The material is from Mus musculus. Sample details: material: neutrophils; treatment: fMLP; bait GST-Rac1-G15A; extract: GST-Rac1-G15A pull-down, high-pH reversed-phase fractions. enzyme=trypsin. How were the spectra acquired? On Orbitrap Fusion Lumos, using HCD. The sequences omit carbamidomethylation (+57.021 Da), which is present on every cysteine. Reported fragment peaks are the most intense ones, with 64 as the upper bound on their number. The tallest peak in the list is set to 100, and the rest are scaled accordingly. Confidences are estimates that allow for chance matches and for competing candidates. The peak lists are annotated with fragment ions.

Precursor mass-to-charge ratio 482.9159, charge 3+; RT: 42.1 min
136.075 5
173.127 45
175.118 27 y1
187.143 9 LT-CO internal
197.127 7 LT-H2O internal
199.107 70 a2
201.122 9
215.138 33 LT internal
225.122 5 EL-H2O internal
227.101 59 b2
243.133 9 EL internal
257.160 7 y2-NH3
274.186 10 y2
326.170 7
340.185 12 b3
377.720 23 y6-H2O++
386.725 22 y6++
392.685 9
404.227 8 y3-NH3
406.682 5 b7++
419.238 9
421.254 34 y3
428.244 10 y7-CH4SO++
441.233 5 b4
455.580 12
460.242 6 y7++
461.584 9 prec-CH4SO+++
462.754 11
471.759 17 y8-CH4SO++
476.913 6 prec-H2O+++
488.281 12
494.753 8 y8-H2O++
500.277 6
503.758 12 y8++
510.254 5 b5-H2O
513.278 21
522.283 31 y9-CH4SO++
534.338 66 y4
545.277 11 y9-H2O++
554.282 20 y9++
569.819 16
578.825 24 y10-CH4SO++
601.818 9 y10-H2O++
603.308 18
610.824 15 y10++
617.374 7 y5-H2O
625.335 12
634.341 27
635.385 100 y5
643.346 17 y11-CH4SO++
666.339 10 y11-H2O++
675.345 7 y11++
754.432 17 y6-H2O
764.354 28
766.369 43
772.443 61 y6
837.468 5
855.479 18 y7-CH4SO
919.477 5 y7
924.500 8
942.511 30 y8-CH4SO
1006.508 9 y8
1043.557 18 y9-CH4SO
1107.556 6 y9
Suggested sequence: PELTSM[Oxidation]HTLFVR
Estimated confidence: firm
Mods: oxidation on M6 | Calculated mass: 1445.7337 Da | Error: -5.4 ppm | Explained intensity: 75% | Source protein: Myeloperoxidase (Mpo, P11247) | Taxon: Mus musculus | Neutral mass: 1445.726 Da | Cleavage: one end was not made by the enzyme | Order not shown by the fragments: none